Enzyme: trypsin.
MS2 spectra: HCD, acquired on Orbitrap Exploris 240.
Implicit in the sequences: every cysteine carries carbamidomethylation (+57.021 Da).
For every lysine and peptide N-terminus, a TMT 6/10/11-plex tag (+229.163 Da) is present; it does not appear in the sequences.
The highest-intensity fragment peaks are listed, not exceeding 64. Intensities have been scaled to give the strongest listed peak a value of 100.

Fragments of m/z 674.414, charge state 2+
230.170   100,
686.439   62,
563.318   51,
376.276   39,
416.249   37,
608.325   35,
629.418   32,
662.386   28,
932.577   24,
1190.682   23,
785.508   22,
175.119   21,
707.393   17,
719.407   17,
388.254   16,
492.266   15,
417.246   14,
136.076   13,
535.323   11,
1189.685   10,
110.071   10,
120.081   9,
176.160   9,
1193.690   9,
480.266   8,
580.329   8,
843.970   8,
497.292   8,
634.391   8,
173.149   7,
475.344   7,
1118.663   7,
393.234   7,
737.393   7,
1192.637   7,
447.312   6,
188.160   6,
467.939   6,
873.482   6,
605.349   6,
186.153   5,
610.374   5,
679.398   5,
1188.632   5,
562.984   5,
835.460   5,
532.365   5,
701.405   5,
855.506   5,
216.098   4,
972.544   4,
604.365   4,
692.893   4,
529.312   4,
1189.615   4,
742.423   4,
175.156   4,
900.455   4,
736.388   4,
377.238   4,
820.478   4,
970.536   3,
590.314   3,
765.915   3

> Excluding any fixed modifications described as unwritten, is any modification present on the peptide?
No, nothing to report.

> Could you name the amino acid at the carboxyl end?
Lysine (K)

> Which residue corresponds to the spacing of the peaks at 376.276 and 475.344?
Here the gap is 99.068, a match for valine (V) with its residue mass of 99.068.

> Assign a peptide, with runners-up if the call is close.
WFVGPGVK
Confidence in the match: near certain

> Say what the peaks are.
120.081,immonium F
230.170,tag ion
376.276,y1
388.254,a1
416.249,b1
475.344,y2
532.365,y3
535.323,a2
563.318,b2
629.418,y4
634.391,a3
662.386,b3
686.439,y5
719.407,b4
785.508,y6
873.482,b6
932.577,y7
972.544,b7